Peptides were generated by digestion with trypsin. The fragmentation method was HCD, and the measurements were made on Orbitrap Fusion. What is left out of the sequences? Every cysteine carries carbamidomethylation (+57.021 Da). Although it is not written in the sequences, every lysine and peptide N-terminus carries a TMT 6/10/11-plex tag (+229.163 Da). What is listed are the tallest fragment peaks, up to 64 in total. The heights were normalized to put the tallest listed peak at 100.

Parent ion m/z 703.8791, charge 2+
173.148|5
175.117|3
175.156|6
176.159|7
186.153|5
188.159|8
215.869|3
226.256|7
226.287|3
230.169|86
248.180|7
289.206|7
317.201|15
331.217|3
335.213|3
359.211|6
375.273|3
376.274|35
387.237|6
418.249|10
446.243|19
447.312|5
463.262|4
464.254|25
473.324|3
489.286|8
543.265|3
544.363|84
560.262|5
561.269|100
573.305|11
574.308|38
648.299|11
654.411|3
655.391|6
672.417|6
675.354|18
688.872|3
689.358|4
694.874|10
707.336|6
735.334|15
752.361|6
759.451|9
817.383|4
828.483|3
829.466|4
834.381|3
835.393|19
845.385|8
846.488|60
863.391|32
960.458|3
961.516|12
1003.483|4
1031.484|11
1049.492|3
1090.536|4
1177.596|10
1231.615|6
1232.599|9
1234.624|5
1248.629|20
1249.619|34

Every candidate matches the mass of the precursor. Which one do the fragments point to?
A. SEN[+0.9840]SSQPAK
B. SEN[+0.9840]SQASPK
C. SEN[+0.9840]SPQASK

The answer is A. A count of matched b and y ions gives 16 for A, 11 for B and 10 for C.

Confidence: 0.99
Explained peaks: intact tag = 230.169, a1 = 289.206, b1 = 317.201, y1 = 376.274, a2 = 418.249, b2 = 446.243, y2 = 447.312, b3-H2O = 543.265, y3 = 544.363, b3 = 561.269, b4 = 648.299, y4-H2O = 654.411, y4-NH3 = 655.391, y4 = 672.417, p-H2O++ = 694.874, a5 = 707.336, b5 = 735.334, y5 = 759.451, y6-H2O = 828.483, y6-NH3 = 829.466, a6 = 835.393, b6-H2O = 845.385, y6 = 846.488, b6 = 863.391, b7 = 960.458, y7 = 961.516, a8 = 1003.483, b8 = 1031.484, y8 = 1090.536